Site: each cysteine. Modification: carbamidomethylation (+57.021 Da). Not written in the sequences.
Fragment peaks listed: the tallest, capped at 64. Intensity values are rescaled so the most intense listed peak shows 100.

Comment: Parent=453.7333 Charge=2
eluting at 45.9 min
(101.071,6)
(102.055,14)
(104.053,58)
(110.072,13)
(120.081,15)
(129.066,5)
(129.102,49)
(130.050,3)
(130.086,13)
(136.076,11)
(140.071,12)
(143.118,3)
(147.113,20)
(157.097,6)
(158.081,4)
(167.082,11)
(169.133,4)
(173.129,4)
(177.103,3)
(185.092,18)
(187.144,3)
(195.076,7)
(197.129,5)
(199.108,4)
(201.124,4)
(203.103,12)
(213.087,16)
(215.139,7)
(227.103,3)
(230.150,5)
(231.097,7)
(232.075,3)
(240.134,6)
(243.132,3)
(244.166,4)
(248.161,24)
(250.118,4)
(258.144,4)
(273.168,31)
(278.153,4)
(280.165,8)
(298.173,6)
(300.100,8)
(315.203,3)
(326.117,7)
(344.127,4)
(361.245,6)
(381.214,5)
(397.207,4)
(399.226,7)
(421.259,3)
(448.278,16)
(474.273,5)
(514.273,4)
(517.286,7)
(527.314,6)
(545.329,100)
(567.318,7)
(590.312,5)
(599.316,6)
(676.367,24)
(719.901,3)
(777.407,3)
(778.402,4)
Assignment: ETMPSITK (0.99)
Modified residues: none | Elemental formula: C38H67N9O14S | Monoisotopic mass: 905.4528 Da | Protein match: Methylmalonate-semialdehyde/malonate-semialdehyde dehydrogenase [acylating], mitochondrial (ALDH6A1, Q02252) | Cleavage: one end was not made by the enzyme
Annotated peaks:
102.055 a1
104.053 M immonium
129.102 y1-H2O
130.086 y1-NH3
147.113 y1
157.097 internal PS-CO
167.082 internal PS-H2O
173.129 internal SI-CO
185.092 internal PS
187.144 internal IT-CO
197.129 internal IT-H2O
201.124 internal SI
203.103 a2
213.087 b2-H2O
215.139 internal IT
230.150 y2-H2O
231.097 b2
248.161 y2
273.168 y5²⁺
344.127 b3-H2O
361.245 y3
399.226 internal PSIT
448.278 y4
527.314 y5-H2O
545.329 y5
676.367 y6

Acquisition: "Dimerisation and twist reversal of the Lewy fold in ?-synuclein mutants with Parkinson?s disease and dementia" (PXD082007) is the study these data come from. Source organism: Homo sapiens. For digestion, trypsin was used. Peptides were fragmented with HCD.